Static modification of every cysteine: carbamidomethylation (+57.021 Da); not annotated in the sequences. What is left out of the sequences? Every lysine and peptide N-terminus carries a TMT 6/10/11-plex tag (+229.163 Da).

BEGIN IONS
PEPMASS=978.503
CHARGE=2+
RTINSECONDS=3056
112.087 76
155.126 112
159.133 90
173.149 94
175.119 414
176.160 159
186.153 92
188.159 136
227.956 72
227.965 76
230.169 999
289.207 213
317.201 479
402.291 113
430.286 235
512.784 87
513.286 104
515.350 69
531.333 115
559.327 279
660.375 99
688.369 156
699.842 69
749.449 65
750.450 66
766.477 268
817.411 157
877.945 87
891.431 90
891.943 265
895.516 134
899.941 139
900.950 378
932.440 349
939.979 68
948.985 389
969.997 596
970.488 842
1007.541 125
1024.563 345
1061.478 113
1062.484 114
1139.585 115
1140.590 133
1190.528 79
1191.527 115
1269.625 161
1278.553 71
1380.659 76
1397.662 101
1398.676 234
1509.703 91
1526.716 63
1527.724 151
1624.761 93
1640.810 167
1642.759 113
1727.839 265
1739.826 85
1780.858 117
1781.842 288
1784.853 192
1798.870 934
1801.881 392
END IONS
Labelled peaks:
- 175.119: y1 +R
- 766.477: y4 +SFK
- 895.516: y5 +E
- 1024.563: y6 +E
- 512.784: y6++
- 1139.585: y7 +D
- 1397.662: y9 +EE
- 1526.716: y10 +E
- 317.201: b1 +S
- 430.286: b2 +L
- 559.327: b3 +E
- 688.369: b4 +E
- 817.411: b5 +E
- 932.440: b6 +D
- 1061.478: b7 +E
- 1190.528: b8 +E
- 515.350: y2-NH3
- 749.449: y4-NH3
- 1007.541: y6-NH3
- 289.207: a1
- 402.291: a2
- 531.333: a3
- 660.375: a4
- 112.087: Imm-R-NH3
- 230.169: whole tag
- 513.286: y6++ isotope
- 1062.484: b7 isotope
- 1140.590: y7 isotope
- 1191.527: b8 isotope
Best match: SLEEEDEESFKR
ID confidence: 0.99
Could also be: none
Bonds covered: 9 of 11
Protein match: Large ribosomal subunit protein uL18 (RpL5, Q9W5R8)
Organism: Drosophila melanogaster
Observed mass: 1954.991 Da

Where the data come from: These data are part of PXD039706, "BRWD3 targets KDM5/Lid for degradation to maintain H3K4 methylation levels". Sample organism: Drosophila melanogaster. Experimental condition: material: embryos; time: 18-24 h after egg laying; extract: anti-HA immunoprecipitation; mixed conditions: BRWD3-HA IP and Oregon-R control IP, 3 replicates each. Digestion of the proteins employed trypsin. Spectra from Orbitrap Fusion, fragmentation method HCD.